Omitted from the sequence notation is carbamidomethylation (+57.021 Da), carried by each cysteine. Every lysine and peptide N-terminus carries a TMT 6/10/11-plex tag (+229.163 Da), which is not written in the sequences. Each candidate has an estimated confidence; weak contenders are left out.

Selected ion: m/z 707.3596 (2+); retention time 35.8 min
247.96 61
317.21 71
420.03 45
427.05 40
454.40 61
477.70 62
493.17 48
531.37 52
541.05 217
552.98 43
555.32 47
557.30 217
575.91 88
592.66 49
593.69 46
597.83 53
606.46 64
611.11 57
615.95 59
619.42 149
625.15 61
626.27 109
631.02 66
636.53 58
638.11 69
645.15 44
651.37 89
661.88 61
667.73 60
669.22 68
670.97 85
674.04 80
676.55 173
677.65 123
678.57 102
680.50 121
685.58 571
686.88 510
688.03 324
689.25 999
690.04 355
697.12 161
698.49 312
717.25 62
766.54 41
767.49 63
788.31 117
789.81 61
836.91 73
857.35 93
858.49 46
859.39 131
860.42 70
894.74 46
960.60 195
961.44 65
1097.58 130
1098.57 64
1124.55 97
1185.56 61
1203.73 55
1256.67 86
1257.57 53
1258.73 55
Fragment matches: 557.30 = y5; 717.25 = y6; 788.31 = y7; 859.39 = y8; 960.60 = y9; 1097.58 = y10; 317.21 = b1; 555.32 = b3; 626.27 = b4; 857.35 = b6; 1124.55 = b9-H2O; 698.49 = parent-H2O^2; 858.49 = b6 M+1; 860.42 = y8 M+1; 961.44 = y9 M+1; 1098.57 = y10 M+1
Best candidate: SHTAACPSTPR
Confidence in the match: almost certain
Mods: only the fixed ones
Formula: C55[13C]4H97N18[15N]O19S
Theoretical neutral mass: 1412.7033 Da
Mass error: +0.9 ppm
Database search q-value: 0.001
Source protein: E3 ubiquitin-protein ligase RNF19B (RNF19B, Q6ZMZ0)
Position in protein: 690-700
Measured neutral mass: 1412.705 Da
Stretches of unproven order: P7-R11

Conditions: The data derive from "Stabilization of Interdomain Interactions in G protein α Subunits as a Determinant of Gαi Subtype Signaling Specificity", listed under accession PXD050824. Sample: Homo sapiens. Peptides were generated by digestion with trypsin. Fragmentation was carried out by CID, with Orbitrap Fusion as the instrument. Fragments were measured at unit resolution, so match them within 0.5 m/z.